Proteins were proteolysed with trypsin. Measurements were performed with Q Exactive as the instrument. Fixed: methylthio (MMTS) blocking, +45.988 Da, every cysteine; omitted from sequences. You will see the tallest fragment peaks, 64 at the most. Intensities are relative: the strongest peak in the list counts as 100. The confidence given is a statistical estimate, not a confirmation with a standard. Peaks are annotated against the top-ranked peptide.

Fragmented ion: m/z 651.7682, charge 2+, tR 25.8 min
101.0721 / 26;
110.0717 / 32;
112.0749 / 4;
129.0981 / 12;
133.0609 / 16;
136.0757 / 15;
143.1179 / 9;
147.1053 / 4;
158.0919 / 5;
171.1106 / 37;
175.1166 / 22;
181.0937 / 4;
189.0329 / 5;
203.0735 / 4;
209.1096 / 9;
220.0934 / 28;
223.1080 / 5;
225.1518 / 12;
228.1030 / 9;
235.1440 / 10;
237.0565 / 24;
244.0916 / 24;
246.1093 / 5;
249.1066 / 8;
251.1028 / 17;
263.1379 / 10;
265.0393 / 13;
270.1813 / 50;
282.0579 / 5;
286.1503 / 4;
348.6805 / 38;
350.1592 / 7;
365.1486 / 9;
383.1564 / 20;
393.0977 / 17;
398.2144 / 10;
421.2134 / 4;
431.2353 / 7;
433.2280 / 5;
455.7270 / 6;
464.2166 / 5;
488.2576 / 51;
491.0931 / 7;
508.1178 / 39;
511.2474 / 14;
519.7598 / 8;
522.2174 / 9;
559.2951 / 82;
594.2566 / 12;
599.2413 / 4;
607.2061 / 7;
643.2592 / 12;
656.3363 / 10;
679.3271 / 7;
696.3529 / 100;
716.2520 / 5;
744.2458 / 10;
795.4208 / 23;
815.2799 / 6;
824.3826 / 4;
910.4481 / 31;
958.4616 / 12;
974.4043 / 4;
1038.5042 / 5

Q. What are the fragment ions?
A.
175.1166 y1
431.2353 y4
488.2576 y5
559.2951 y6
696.3529 y7
348.6805 y7^2
795.4208 y8
398.2144 y8^2
910.4481 y9
455.7270 y9^2
1038.5042 y10
519.7598 y10^2
594.2566 y11^2
508.1178 b4
744.2458 b6
815.2799 b7
158.0919 y1-17
286.1503 y2-17
679.3271 y7-17
511.2474 y10-17^2
491.0931 b4-17
716.2520 a6
643.2592 precursor-17^2
244.0916 internal QD
101.0721 imm Q
110.0717 imm H

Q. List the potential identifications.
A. DCQDVHAGGAQR
Match probability: 0.99

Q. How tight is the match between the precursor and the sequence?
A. Error -1.7 ppm vs. calculated m/z 651.7693.

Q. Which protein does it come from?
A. Fibrinogen C-terminal domain-containing protein (LOC112531347, A0A8V0XD36), residues 38 to 49.

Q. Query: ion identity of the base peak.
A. m/z: 696.3529 | Ion: y7 | Description: the last 7 residues (HAGGAQR), charge 1+

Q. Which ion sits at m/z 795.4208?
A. The annotation at m/z 795.4208 is y8, which stands for the last 8 residues (VHAGGAQR), charge 1+.